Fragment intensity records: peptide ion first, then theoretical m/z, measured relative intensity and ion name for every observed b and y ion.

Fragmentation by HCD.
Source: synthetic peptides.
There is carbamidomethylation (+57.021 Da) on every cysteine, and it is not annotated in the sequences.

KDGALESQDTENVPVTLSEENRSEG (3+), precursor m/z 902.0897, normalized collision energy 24
[243.140,1] "b5(2+)"
[292.114,2] "y3"
[372.188,2] "b4"
[448.215,3] "y4"
[485.272,6] "b5"
[523.243,3] "b10(2+)"
[561.257,4] "y10(2+)"
[562.258,5] "y5"
[587.765,8] "b11(2+)"
[614.314,10] "b6"
[644.786,38] "b12(2+)"
[659.318,100] "y12(2+)"
[691.301,10] "y6"
[694.320,77] "b13(2+)"
[701.346,3] "b7"
[708.852,4] "y13(2+)"
[742.847,6] "b14(2+)"
[792.381,5] "b15(2+)"
[820.343,11] "y7"
[829.405,3] "b8"
[830.395,2] "y15(2+)"
[842.905,9] "b16(2+)"
[899.447,4] "b17(2+)"
[907.375,38] "y8"
[942.963,1] "b18(2+)"
[944.432,4] "b9"
[1020.459,12] "y9"
[1045.480,3] "b10"
[1121.507,21] "y10"
[1174.522,6] "b11"
[1207.078,5] "b22(2+)"
[1220.575,4] "y11"
[1250.594,4] "b23(2+)"
[1288.565,10] "b12"
[1288.583,10] "y24(2+)"
[1317.628,55] "y12"
[1387.634,29] "b13"

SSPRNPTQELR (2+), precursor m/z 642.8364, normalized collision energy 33
[175.071,8] "b2"
[175.119,49] "y1"
[288.203,100] "y2"
[428.225,11] "b4"
[429.227,3] "y7(2+)"
[499.239,7] "b9(2+)"
[542.268,15] "b5"
[555.804,16] "y9(2+)"
[599.320,3] "y10(2+)"
[646.352,3] "y5"
[740.369,5] "b7"
[743.405,38] "y6"
[857.448,27] "y7"
[868.427,11] "b8"
[997.470,74] "b9"
[1110.554,15] "b10"

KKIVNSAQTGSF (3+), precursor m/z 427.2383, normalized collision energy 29
[129.102,29] "b2(2+)"
[166.086,100] "y1"
[253.118,28] "y2"
[257.197,2] "b2"
[435.264,6] "b8(2+)"
[469.350,5] "b4"
[485.788,5] "b9(2+)"
[514.298,15] "b10(2+)"
[557.814,11] "b11(2+)"
[741.462,6] "b7"
[869.520,4] "b8"

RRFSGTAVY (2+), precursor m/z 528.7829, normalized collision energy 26
[182.081,19] "y1"
[274.159,1] "b4(2+)"
[281.150,10] "y2"
[302.669,1] "b5(2+)"
[313.210,3] "b2"
[353.193,4] "b6(2+)"
[388.712,16] "b7(2+)"
[438.246,100] "b8(2+)"
[460.278,1] "b3"
[744.356,1] "y7"
[776.416,4] "b7"
[875.485,2] "b8"
[900.457,1] "y8"

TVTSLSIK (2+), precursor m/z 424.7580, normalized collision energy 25
[147.113,2] "y1"
[201.123,24] "b2"
[260.197,3] "y2"
[302.171,2] "b3"
[324.700,1] "y6(2+)"
[347.229,3] "y3"
[374.234,1] "y7(2+)"
[389.203,2] "b4"
[460.313,2] "y4"
[502.287,1] "b5"
[547.345,6] "y5"
[648.393,100] "y6"
[747.461,3] "y7"